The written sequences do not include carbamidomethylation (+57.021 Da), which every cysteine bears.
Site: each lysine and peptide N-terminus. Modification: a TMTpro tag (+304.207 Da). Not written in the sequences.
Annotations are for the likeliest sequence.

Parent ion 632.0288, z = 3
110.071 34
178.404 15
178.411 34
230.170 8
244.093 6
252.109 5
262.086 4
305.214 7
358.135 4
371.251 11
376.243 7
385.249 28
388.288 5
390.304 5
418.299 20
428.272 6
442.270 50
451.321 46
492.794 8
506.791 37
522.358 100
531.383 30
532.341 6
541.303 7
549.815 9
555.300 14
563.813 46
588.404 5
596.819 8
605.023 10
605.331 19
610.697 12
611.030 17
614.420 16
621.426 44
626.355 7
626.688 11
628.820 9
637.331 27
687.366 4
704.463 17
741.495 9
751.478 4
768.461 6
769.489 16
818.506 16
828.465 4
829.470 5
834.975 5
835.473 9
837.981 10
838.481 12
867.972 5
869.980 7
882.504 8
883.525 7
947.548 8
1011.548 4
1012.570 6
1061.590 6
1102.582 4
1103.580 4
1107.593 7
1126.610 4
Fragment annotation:
110.071 Imm-H
244.093 internal NE
252.109 internal HN
262.086 internal NM[Oxidation]
305.214 whole tag
358.135 internal NEN
376.243 b4-18^2
385.249 b4^2
390.304 a1
418.299 b1
442.270 b5^2
451.321 y1
506.791 b6^2
522.358 y2
531.383 b2
555.300 b7-17^2
563.813 b7^2
610.697 parent-64^3
611.030 parent-64^3+i
614.420 b3-18
621.426 y3
626.355 parent-17^3
626.688 parent-17^3+i
628.820 b8-17^2
637.331 b8^2
704.463 y4-64
741.495 a4
751.478 b4-18
768.461 y4
769.489 b4
818.506 y5-64
882.504 y5
883.525 b5
947.548 y6-64
1011.548 y6
1012.570 b6
1061.590 y7-64
1126.610 b7
Candidates:
1. LLTHNENM[Oxidation]VAK - secure
Formula: C70[13C]14H142N18[15N]4O24S
Theoretical neutral mass: 1893.0639 Da
Bond coverage: 9 of 10
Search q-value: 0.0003
Species: Homo sapiens
Termini: one end was not made by the enzyme
Stretches of unproven order: T3-H4

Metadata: The sample was obtained from Homo sapiens. Sample details: strain: HCT116; material: cell lysate; extract: soluble fraction after 48-58 °C heat gradient; multiplexed treatments: water control, O-acetyl-ADP-ribose, ADP-ribose, nicotinamide, NAD, AMP (1 mM each). Proteolysis was carried out with trypsin. Acquisition: HCD on Orbitrap Fusion Lumos.